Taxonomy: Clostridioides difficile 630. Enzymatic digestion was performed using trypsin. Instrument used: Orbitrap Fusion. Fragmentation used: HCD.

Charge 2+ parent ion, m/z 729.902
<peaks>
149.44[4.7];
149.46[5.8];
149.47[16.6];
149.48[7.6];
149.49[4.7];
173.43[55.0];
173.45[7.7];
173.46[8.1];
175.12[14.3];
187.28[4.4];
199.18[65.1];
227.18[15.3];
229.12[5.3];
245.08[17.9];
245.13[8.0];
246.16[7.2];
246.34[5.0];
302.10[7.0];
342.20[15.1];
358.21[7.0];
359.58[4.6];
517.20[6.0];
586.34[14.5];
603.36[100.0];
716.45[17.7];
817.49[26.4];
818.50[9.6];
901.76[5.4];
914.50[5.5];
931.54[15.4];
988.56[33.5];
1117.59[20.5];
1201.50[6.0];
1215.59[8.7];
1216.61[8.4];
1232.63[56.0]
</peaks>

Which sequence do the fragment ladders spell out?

Charge 2+ and m/z 729.902 put the neutral mass of the precursor at 1457.789 Da.

y series read C-terminus first; origin at water plus a proton (19.018):
y1 175.12: +156.10 = R
y2 246.16: +71.04 = A
y(n) 603.36: +357.20 = an open gap
y(n) 716.45: +113.09 = L/I
y(n) 817.49: +101.04 = T
y(n) 931.54: +114.05 = N
y(n) 988.56: +57.02 = G
y(n) 1117.59: +129.03 = E
y(n) 1232.63: +115.04 = D
From the last y ion up to MH+: 226.17 = perhaps L/I + L/I

The b ions, taken from the N-terminus, build up from a proton (1.007):
b2 227.18: +226.17 = perhaps L/I + L/I
b3 342.20: +115.02 = D

These steps get as far as [gap 226.17]DEGNTL[gap 357.20]AR, leaving the gaps open. L = Leu or Ile.

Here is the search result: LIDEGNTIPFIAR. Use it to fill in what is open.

226.17 = LI (calculated 226.168)
357.20 = PFI (calculated 357.205)
Total: 1457.788 Da calculated, 1457.789 Da from the precursor.

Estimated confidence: confident, 99%
Matched peaks: 175.12 [y1 +R], 246.16 [y2 +A], 603.36 [y5 +PFI], 716.45 [y6 +I], 817.49 [y7 +T], 931.54 [y8 +N], 988.56 [y9 +G], 1117.59 [y10 +E], 1232.63 [y11 +D], 227.18 [b2 +LI], 342.20 [b3 +D], 586.34 [y5-NH3], 914.50 [y8-NH3], 1215.59 [y11-NH3], 199.18 [a2], 229.12 [int ID], 245.08 [int DE], 245.13 [int PF], 302.10 [int DEG], 358.21 [int IPF]